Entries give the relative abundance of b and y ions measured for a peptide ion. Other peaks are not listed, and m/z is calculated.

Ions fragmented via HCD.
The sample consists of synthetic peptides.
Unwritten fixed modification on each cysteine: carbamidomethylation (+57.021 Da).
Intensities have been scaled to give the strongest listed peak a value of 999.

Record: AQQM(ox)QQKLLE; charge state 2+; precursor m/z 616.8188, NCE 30
148.060	500	y1
200.103	999	b2
261.145	987	y2
328.162	302	b3
374.229	81	y3
430.208	488	b7++
475.197	232	b4
486.750	743	b8++
502.324	325	y4
517.271	244	y8++
543.292	186	b9++
581.300	46	y9++
603.255	174	b5
630.382	139	y5
731.314	546	b6
758.441	197	y6
859.409	267	b7
905.476	267	y7
972.493	697	b8
1033.535	279	y8
1085.577	93	b9

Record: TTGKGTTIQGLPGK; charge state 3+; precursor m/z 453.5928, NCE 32
147.113	90	y1
203.103	80	b2
204.134	140	y2
301.187	999	y3
388.219	30	b4
414.271	40	y4
445.241	60	b5
471.293	210	y5
546.288	40	b6
578.838	30	y12++
599.351	170	y6
647.336	210	b7
712.435	20	y7
760.420	50	b8
971.552	30	y10

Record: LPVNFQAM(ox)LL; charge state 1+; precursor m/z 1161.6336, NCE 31
211.144	410	b2
310.213	260	b3
392.221	270	y3
424.255	749	b4
571.324	639	b5
699.382	999	b6
770.420	619	b7
917.455	519	b8
1030.539	350	b9

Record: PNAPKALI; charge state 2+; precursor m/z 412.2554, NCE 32
132.102	380	y1
212.103	999	b2
245.186	170	y2
254.648	20	b5++
271.189	20	y5++
283.140	529	b3
290.166	110	b6++
316.223	20	y3
346.708	130	b7++
380.193	70	b4
444.318	140	y4
508.288	100	b5
541.371	729	y5
579.325	270	b6
612.408	250	y6
692.409	130	b7
726.451	220	y7

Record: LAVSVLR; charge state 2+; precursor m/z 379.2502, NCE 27
175.119	100	y1
185.128	400	b2
284.197	20	b3
287.190	30	y5++
288.203	40	y2
387.271	100	y3
474.303	629	y4
573.372	999	y5
644.409	539	y6

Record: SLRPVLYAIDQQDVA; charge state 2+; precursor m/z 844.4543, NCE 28
189.123	70	y2
201.123	20	b2
304.150	20	y3
357.224	220	b3
415.250	30	b7++
432.209	90	y4
450.769	180	b8++
507.311	100	b9++
553.346	150	b5
560.267	30	y5
564.824	80	b10++
628.854	90	b11++
666.430	310	b6
675.294	30	y6
692.883	150	b12++
750.396	400	b13++
788.378	30	y7
799.930	150	b14++
829.493	450	b7
859.416	20	y8
900.530	539	b8
1013.614	999	b9
1022.479	40	y9
1128.641	400	b10
1256.700	300	b11
1384.758	80	b12
1499.785	130	b13

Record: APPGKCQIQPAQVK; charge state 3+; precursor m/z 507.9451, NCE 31
147.113	50	y1
169.097	220	b2
246.181	50	y2
271.668	20	y5++
374.240	20	y3
445.277	20	y4
490.753	10	b9++
542.330	340	y5
600.332	50	y10++
628.843	70	y11++
670.388	50	y6
677.369	999	y12++
725.895	40	y13++
783.472	40	y7
911.531	20	y8
980.498	10	b9
1071.562	50	y9

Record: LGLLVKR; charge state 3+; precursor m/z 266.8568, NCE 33
171.113	150	b2
175.119	909	y1
258.187	120	y4++
284.197	50	b3
303.214	450	y2
314.729	40	y5++
402.282	919	y3
515.366	999	y4

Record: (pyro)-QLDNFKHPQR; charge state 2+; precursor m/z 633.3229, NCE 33
175.119	170	y1
225.123	40	b2
303.178	40	y2
333.196	20	y5++
340.150	50	b3
400.230	999	y3
406.730	40	y6++
454.193	120	b4
463.751	100	y7++
521.265	30	y8++
537.289	599	y4
601.262	100	b5
665.384	190	y5
812.453	60	y6
866.416	20	b7
926.495	10	y7
1091.527	20	b9